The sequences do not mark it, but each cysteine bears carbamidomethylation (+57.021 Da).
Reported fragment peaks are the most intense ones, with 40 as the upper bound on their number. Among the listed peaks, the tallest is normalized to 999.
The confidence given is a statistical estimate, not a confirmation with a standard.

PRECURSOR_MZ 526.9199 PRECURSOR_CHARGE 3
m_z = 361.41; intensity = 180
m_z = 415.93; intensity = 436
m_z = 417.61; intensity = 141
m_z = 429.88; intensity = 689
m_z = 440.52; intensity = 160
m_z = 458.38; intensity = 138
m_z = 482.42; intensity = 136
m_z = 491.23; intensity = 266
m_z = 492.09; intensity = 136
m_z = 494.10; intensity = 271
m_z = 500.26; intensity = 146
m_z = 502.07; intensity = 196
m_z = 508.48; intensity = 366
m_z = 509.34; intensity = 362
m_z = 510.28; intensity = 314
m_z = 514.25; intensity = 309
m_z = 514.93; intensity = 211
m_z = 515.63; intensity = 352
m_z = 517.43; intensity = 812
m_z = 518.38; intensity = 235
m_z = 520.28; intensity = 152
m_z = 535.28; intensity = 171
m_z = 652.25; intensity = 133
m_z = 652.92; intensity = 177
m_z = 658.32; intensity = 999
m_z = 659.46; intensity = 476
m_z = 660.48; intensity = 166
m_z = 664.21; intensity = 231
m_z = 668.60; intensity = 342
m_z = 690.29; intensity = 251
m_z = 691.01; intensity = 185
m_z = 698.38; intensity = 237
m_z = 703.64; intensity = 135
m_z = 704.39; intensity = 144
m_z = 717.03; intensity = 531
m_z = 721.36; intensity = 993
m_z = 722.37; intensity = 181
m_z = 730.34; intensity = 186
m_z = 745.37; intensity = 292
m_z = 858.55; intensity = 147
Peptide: AKAPFDDLGEEMQK
Estimated confidence: 0.99
Close rivals: n/a
PTMs: none; Formula: C68H107N17O24S; Calculated monoisotopic mass: 1577.7396 Da; Mass error: -1.1 ppm; Explained intensity: 36%; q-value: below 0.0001; Precursor neutral mass: 1577.738 Da; Order not shown by the fragments: A1-K2, A3-D7, E11-M12
Peak identities:
m/z 535.28: y4
m/z 664.21: y5
m/z 721.36: y6
m/z 361.41: y6^2
m/z 417.61: y7^2
m/z 690.29: y12^2
m/z 745.37: b7
m/z 858.55: b8
m/z 429.88: b8^2
m/z 458.38: b9^2
m/z 652.92: b12^2
m/z 717.03: b13^2
m/z 704.39: y6-NH3
m/z 722.37: y6 isotope

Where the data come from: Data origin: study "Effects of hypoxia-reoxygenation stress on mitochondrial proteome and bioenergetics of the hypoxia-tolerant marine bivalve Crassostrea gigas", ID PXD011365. Species sampled: Magallana gigas. Sample details: material: gill mitochondria; extract: phosphoprotein-enriched mitochondrial proteins. Protein cleavage by trypsin. Fragment tolerance: 0.5 m/z.